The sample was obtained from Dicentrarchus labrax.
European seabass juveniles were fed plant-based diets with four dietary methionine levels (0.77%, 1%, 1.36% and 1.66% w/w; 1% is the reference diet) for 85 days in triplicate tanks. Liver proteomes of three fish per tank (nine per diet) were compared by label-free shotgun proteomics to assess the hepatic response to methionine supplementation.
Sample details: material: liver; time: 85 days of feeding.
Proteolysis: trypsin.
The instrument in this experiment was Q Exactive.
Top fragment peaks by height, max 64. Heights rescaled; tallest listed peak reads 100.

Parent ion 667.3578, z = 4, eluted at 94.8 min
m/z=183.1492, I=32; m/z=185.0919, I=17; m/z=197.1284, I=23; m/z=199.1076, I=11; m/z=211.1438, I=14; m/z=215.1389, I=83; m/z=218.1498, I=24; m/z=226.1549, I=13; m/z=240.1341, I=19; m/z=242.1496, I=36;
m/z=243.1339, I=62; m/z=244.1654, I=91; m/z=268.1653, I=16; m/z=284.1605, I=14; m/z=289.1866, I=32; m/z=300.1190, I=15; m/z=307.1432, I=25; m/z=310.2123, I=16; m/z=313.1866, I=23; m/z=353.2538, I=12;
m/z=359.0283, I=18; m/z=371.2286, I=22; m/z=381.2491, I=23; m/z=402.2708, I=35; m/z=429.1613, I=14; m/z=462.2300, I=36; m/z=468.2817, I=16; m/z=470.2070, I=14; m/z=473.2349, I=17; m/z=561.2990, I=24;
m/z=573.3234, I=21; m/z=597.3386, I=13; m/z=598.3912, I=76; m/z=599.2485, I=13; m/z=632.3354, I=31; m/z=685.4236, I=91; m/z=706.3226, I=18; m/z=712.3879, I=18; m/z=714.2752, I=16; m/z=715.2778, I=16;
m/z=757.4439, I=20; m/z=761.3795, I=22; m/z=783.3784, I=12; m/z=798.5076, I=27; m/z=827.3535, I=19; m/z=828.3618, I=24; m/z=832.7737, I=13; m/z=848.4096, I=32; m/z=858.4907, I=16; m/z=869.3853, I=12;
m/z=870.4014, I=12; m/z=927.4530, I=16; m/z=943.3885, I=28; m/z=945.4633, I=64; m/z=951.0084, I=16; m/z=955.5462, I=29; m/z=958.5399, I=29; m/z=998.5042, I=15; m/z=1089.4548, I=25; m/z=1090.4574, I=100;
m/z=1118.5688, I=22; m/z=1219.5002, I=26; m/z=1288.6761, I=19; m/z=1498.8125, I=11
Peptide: AVLQAFHGESKPIGLC[Carbamidomethyl]C[Carbamidomethyl]ISPVLAAK, probable, 90%
Modified residues: carbamidomethylation on C16 and carbamidomethylation on C17 | Monoisotopic mass: 2665.4084 Da | Precursor mass error: -2.4 ppm | Intensity explained: 27% | Species: Dicentrarchus labrax | Order not shown by the fragments: A1-V2, L3-K11, P12-I13, G14-L15, P20-V21, A24-K25
Peaks accounted for: {"y2+": 218.1498, "y3+": 289.1866, "y4+": 402.2708, "y6+": 598.3912, "y7+": 685.4236, "y8+": 798.5076, "y9+": 958.5399, "y10+": 1118.5688, "y12+": 1288.6761, "y14+": 1498.8125, "y23+++": 832.7737, "internal PIG": 268.1653, "internal SPV": 284.1605, "internal PVL": 310.2123, "internal LQA": 313.1866, "internal PIGL": 381.2491}
Another precursor seems to contribute: IEFDLDEYC[Carbamidomethyl]K (2+), giving b2+ 243.1339, y2+ 307.1432, y3+ 470.2070, y4+ 599.2485, y5+ 714.2752, y8+ 1089.4548